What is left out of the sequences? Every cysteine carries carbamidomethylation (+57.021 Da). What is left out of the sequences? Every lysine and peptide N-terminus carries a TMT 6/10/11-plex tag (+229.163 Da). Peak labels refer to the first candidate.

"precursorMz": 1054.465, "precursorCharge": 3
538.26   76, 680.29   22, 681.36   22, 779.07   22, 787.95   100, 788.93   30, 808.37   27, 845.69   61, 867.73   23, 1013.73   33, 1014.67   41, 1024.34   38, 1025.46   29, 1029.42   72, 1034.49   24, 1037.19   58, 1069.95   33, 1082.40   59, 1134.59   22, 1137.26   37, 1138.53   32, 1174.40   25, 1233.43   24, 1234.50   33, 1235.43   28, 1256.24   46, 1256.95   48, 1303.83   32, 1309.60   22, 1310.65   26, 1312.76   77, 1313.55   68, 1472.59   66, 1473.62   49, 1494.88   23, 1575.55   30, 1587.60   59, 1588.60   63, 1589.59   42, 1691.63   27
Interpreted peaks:
| m/z | ion |
|---|---|
| 538.26 | y4 |
| 1233.43 | y10 |
| 787.95 | y13 2+ |
| 845.69 | y14 2+ |
| 680.29 | b4 |
| 808.37 | b5 |
| 1024.34 | b7 |
| 1137.26 | b8 |
| 1309.60 | b10 |
| 1472.59 | b11 |
| 1587.60 | b12 |
| 1174.40 | b19 2+ |
| 1256.24 | b20 2+ |
| 1312.76 | b21 2+ |
| 779.07 | y13-H2O 2+ or y13-NH3 2+ |
| 1025.46 | b7 isotope |
| 1473.62 | b11 isotope |
| 1588.60 | b12 isotope |
Plausible peptides: {"SYTVQSELGDYDPDECGSDYISEFR": "90%"}
PTMs: only the fixed ones
Protein: Band 4.1-like protein 3 (EPB41L3, Q9Y2J2)
Location: 230-254
Observed mass: 3160.373 Da
Termini: one end was not made by the enzyme
Order taken from the database: S1-V4, S6-E7, G9-D10, P13-E15, C16-D19, S22-R25

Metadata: organism=Homo sapiens. Cleaved with trypsin. Acquisition: CID on Orbitrap Fusion. MS2 resolution: low (0.5 m/z tolerance).